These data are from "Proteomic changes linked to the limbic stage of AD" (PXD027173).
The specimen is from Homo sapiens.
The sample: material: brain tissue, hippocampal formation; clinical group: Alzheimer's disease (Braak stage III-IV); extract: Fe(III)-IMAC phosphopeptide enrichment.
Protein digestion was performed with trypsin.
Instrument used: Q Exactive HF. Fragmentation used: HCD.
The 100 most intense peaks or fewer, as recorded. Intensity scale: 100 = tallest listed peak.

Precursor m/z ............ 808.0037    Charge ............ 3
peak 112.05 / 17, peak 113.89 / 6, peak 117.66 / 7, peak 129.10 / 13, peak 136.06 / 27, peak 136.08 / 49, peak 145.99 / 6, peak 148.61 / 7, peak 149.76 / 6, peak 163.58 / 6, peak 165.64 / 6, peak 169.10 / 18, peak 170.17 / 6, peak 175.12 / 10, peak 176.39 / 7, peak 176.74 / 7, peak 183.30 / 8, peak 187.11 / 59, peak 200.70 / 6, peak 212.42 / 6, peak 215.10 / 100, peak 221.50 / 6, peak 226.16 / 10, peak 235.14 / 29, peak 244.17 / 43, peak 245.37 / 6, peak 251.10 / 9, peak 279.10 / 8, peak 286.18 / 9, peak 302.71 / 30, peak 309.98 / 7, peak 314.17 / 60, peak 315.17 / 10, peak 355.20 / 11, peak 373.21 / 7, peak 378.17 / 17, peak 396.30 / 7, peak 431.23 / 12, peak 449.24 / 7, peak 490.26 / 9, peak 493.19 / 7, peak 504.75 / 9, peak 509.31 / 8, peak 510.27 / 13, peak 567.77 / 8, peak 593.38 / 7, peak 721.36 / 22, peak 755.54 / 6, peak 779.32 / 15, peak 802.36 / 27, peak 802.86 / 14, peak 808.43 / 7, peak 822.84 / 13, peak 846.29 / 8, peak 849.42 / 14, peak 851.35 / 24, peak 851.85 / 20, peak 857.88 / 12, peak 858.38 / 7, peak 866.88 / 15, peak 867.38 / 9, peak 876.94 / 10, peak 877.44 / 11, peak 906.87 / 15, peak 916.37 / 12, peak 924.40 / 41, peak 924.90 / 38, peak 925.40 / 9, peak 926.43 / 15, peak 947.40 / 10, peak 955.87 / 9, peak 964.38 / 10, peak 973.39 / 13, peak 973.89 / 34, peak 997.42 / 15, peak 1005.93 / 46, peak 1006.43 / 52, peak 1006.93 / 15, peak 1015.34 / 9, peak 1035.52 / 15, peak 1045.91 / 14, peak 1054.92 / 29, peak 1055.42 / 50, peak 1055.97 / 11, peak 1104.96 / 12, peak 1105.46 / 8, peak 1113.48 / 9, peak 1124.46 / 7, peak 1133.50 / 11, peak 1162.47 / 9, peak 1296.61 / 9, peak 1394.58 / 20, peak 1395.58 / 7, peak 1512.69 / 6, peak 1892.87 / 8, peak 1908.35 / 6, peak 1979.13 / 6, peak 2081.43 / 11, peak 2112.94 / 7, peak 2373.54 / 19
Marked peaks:
129.10 y1-H2O
136.08 immonium Y
187.11 y3++
215.10 b2
226.16 y2-H2O
244.17 y2
251.10 internal SY
279.10 internal YD
286.18 a3
314.17 b3
315.17 b3 13C
355.20 y3-H2O
373.21 y3
378.17 internal DVY
493.19 internal DVYD
510.27 y4
721.36 y6-H3PO4
779.32 y12++
802.36 y14-H3PO4++
802.86 y14-H3PO4++ 13C
822.84 y13++
849.42 y7-H3PO4
851.35 y14++
851.85 y14++ 13C
866.88 y15-H3PO4++
867.38 y15-H3PO4++ 13C
906.87 y15-H2O++
924.40 y16-H3PO4++
924.90 y16-H3PO4++ 13C
925.40 y16-H3PO4++ 13C2
947.40 y7
964.38 y16-H2O++
973.39 y16++
1005.93 y17-H3PO4++
1006.43 y17-H3PO4++ 13C
1006.93 y17-H3PO4++ 13C2
1035.52 y9-H3PO4
1045.91 y17-H2O++
1054.92 y17++
1055.42 y17++ 13C
1133.50 y9
1296.61 y11-H3PO4
1394.58 y11
1395.58 y11 13C
Possible peptides: {"VDVYDEGSYTC(+57.02)SVQT(+79.97)QHEPK": "99%"}
PTMs: carbamidomethylation on C11 and phosphorylation on T15
Precursor error: +2.5 ppm
Precursor neutral mass: 2420.989 Da
Stretches of unproven order: V1-D2, D5-E6, T10-C11, S12-V13, Q14-Q16, P19-K20